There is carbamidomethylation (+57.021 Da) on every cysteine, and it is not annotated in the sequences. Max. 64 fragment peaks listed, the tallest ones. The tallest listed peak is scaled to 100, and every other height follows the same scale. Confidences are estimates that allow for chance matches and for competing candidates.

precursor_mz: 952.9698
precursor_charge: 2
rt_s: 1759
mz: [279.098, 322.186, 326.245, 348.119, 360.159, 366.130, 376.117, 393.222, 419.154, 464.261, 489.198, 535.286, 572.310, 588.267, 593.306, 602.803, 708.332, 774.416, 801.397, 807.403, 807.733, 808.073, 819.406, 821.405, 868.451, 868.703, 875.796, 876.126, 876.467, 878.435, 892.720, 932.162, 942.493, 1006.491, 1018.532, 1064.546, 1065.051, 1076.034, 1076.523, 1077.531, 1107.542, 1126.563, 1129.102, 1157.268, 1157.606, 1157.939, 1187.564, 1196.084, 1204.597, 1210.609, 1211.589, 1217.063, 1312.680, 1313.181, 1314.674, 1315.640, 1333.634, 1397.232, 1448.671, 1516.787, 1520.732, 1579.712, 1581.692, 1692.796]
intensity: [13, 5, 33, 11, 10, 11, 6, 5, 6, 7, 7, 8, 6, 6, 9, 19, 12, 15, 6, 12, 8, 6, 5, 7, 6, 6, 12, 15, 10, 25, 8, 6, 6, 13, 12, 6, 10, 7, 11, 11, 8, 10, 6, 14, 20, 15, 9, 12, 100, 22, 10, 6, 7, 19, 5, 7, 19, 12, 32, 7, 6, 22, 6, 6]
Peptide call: VLLMDEPTQGLDEAAFR 99%
Elemental formula: C83H133N21O28S; Precursor error: -5.2 ppm; Share of listed intensity explained: 47%; Bond coverage: 14 of 16; Measured neutral mass: 1903.925 Da; Residues the ladder does not order: V1-L2, F16-R17
Ion assignments: 1204.597 is y11, 326.245 is b3, 1448.671 is y13, 878.435 is y8, 1579.712 is y14, 1333.634 is y12, 602.803 is y11^2+, 1006.491 is y9, 708.332 is y6, 360.159 is int LMD, 593.306 is y5, 1187.564 is y11-17, 1107.542 is y10, 489.198 is int LMDE, 821.405 is y7, 1315.640 is y12-18, 464.261 is y4, 1692.796 is y15, 572.310 is b5, 376.117 is int MDE, 393.222 is y3, 322.186 is y2

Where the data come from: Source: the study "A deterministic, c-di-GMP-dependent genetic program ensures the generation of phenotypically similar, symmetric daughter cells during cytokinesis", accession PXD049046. Organism: Myxococcus xanthus. Sample conditions: material: cells; treatment: biotin 100 µM and cephalexin 35 µg/ml; time: 4 h; medium: 1% CTT liquid medium; extract: streptavidin enrichment of biotinylated proteins, on-bead tryptic digest. Digested with trypsin. For these measurements the instrument was Orbitrap Exploris 480 and fragmentation was done by HCD.